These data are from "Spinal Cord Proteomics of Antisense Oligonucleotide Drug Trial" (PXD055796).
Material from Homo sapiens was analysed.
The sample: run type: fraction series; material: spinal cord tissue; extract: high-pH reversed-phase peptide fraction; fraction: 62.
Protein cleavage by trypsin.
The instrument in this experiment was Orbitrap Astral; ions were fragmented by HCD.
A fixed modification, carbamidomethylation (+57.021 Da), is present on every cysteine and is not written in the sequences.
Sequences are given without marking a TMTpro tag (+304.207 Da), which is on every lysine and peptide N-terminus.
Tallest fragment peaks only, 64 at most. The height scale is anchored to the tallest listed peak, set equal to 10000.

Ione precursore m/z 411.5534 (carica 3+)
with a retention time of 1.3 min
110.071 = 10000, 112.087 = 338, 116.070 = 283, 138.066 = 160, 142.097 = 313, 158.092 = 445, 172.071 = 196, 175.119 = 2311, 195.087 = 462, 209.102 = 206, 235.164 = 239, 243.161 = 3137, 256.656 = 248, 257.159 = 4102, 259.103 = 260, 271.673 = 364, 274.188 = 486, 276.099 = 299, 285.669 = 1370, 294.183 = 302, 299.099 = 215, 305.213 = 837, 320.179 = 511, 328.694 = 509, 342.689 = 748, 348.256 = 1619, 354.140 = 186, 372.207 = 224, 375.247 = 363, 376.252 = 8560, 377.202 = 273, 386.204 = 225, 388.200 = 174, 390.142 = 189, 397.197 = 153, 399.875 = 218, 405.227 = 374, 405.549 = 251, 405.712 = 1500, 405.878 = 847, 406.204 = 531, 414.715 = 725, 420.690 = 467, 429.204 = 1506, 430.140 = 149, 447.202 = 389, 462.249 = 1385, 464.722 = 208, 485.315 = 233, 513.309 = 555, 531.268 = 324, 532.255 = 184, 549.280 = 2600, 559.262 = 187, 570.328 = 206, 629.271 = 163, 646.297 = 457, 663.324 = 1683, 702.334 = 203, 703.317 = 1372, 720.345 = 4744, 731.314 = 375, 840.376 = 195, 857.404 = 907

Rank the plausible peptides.
#1 AHGNSGMVR [99%]

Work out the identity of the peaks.
110.071 is immonium H | 112.087 is immonium R-NH3 | 158.092 is y1-NH3 | 172.071 is internal GN | 175.119 is y1 | 195.087 is internal HG | 257.159 is b2(2+) | 259.103 is internal GNS | 274.188 is y2 | 276.099 is internal SGM | 285.669 is b3(2+) | 305.213 is intact tag | 342.689 is b4(2+) | 348.256 is a1 | 376.252 is b1 | 377.202 is b5-H2O(2+) | 386.204 is b5(2+) | 388.200 is y3-NH3 | 390.142 is internal NSGM | 405.227 is y3 | 405.549 is precursor-H2O(3+) | 405.712 is b6-H2O(2+) | 405.878 is precursor-NH3(3+) | 406.204 is b6-NH3(2+) | 414.715 is b6(2+) | 420.690 is y8-NH3(2+) | 429.204 is y8(2+) | 462.249 is y4 | 485.315 is a2 | 513.309 is b2 | 531.268 is y5-H2O | 532.255 is y5-NH3 | 549.280 is y5 | 570.328 is b3 | 646.297 is y6-NH3 | 663.324 is y6 | 702.334 is y7-H2O | 703.317 is y7-NH3 | 720.345 is y7 | 840.376 is y8-NH3 | 857.404 is y8

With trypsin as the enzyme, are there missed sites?
None present.

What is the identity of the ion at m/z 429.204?
Ion y8(2+) is the peak at m/z 429.204: the last 8 residues (HGNSGMVR), charge 2+.

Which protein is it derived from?
Large ribosomal subunit protein eL33 (RPL35A, P18077), residues 77 to 85.

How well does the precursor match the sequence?
Compared with the calculated m/z (411.5545), the error amounts to -2.6 ppm.